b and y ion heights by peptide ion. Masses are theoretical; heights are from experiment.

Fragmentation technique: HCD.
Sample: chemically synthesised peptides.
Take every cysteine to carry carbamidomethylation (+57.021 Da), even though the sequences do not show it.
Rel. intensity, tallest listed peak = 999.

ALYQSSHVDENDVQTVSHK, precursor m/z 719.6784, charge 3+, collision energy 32
- 147.113, 76 (y1)
- 185.128, 469 (b2)
- 284.172, 200 (y2)
- 348.192, 107 (b3)
- 350.193, 30 (y6²⁺)
- 371.204, 428 (y3)
- 399.727, 76 (y7²⁺)
- 457.241, 20 (y8²⁺)
- 470.272, 132 (y4)
- 476.250, 19 (b4)
- 514.262, 26 (y9²⁺)
- 571.320, 514 (y5)
- 578.783, 21 (y10²⁺)
- 680.294, 212 (b12²⁺)
- 699.378, 647 (y6)
- 754.360, 174 (y13²⁺)
- 787.373, 33 (b7)
- 797.876, 97 (y14²⁺)
- 798.447, 214 (y7)
- 841.392, 413 (y15²⁺)
- 886.442, 71 (b8)
- 905.422, 250 (y16²⁺)
- 913.474, 100 (y8)
- 986.953, 999 (y17²⁺)
- 1001.469, 80 (b9)
- 1027.517, 110 (y9)
- 1043.495, 24 (y18²⁺)
- 1130.511, 71 (b10)
- 1156.559, 62 (y10)
- 1271.586, 154 (y11)
- 1359.581, 173 (b12)
- 1370.655, 34 (y12)
- 1458.650, 31 (b13)

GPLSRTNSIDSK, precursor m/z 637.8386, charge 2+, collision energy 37
- 147.113, 327 (y1)
- 155.081, 265 (b2)
- 234.145, 999 (y2)
- 268.166, 40 (b3)
- 349.172, 260 (y3)
- 355.198, 23 (b4)
- 363.698, 6 (b7²⁺)
- 407.214, 28 (b8²⁺)
- 462.256, 31 (y4)
- 504.259, 13 (y9²⁺)
- 511.299, 69 (b5)
- 521.270, 20 (b10²⁺)
- 549.288, 36 (y5)
- 564.786, 6 (b11²⁺)
- 609.328, 35 (y11²⁺)
- 612.346, 25 (b6)
- 663.331, 14 (y6)
- 726.389, 84 (b7)
- 764.378, 26 (y7)
- 813.421, 277 (b8)
- 920.480, 14 (y8)
- 926.505, 120 (b9)
- 1007.512, 93 (y9)
- 1041.532, 894 (b10)
- 1120.596, 57 (y10)
- 1128.564, 81 (b11)

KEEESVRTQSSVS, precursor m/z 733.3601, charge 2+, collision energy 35
- 106.050, 32 (y1)
- 205.118, 143 (y2)
- 258.145, 177 (b2)
- 387.187, 110 (b3)
- 480.243, 48 (b8²⁺)
- 516.230, 100 (b4)
- 544.273, 220 (b9²⁺)
- 587.789, 255 (b10²⁺)
- 608.289, 88 (y6)
- 631.305, 999 (b11²⁺)
- 680.839, 981 (b12²⁺)
- 702.330, 90 (b6)
- 764.390, 282 (y7)
- 858.432, 118 (b7)
- 863.458, 177 (y8)
- 950.490, 470 (y9)
- 959.479, 64 (b8)
- 1079.533, 417 (y10)
- 1087.538, 117 (b9)
- 1208.575, 901 (y11)
- 1261.602, 147 (b11)
- 1337.618, 602 (y12)

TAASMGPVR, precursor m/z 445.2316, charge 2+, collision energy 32
- 173.092, 572 (b2)
- 175.119, 449 (y1)
- 244.129, 91 (b3)
- 371.240, 103 (y3)
- 428.262, 420 (y4)
- 559.302, 325 (y5)
- 646.334, 624 (y6)
- 717.371, 999 (y7)
- 788.408, 150 (y8)

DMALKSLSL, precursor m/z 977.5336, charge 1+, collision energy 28
- 247.075, 127 (b2)
- 318.112, 999 (b3)
- 431.196, 384 (b4)
- 547.345, 360 (y5)
- 559.291, 156 (b5)
- 646.323, 501 (b6)
- 759.407, 339 (b7)

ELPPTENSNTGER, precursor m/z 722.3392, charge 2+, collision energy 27
- 175.119, 4 (y1)
- 243.134, 17 (b2)
- 361.183, 4 (y3)
- 552.749, 25 (y10²⁺)
- 601.276, 999 (y11²⁺)
- 663.306, 5 (y6)
- 777.349, 12 (y7)
- 906.391, 5 (y8)
- 1007.439, 8 (y9)
- 1104.492, 54 (y10)
- 1201.544, 35 (y11)

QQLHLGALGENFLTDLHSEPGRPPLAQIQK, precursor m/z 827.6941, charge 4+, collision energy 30
- 147.113, 908 (y1)
- 257.124, 457 (b2)
- 275.171, 489 (y2)
- 370.208, 378 (b3)
- 507.267, 410 (b4)
- 519.955, 206 (y14³⁺)
- 557.649, 244 (y15³⁺)
- 581.304, 368 (b11²⁺)
- 602.862, 656 (y11²⁺)
- 620.352, 359 (b5)
- 629.995, 313 (b17³⁺)
- 667.369, 315 (y18³⁺)
- 710.899, 586 (y13²⁺)
- 716.392, 294 (y19³⁺)
- 748.410, 375 (b7)
- 779.428, 999 (y14²⁺)
- 816.427, 183 (y22³⁺)
- 835.970, 747 (y15²⁺)
- 861.494, 301 (b8)
- 893.484, 462 (y16²⁺)
- 894.541, 741 (y8)
- 944.008, 740 (y17²⁺)
- 988.005, 165 (b18²⁺)
- 1000.550, 732 (y18²⁺)
- 1161.601, 181 (b11)
- 1204.716, 589 (y11)
- 1333.759, 246 (y12)
- 1420.791, 354 (y13)

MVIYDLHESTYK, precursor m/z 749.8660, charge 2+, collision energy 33
- 147.113, 115 (y1)
- 231.116, 999 (b2)
- 310.176, 82 (y2)
- 344.200, 197 (b3)
- 382.682, 22 (y6²⁺)
- 411.224, 32 (y3)
- 439.224, 52 (y7²⁺)
- 496.738, 59 (y8²⁺)
- 498.256, 144 (y4)
- 501.242, 20 (b8²⁺)
- 507.264, 14 (b4)
- 578.269, 237 (y9²⁺)
- 622.291, 41 (b5)
- 627.298, 176 (y5)
- 634.812, 311 (y10²⁺)
- 684.346, 59 (y11²⁺)
- 735.375, 12 (b6)
- 764.357, 261 (y6)
- 872.433, 24 (b7)
- 877.441, 238 (y7)
- 992.468, 360 (y8)
- 1001.476, 30 (b8)
- 1088.508, 13 (b9)
- 1155.532, 577 (y9)
- 1189.556, 6 (b10)
- 1268.616, 374 (y10)
- 1367.684, 37 (y11)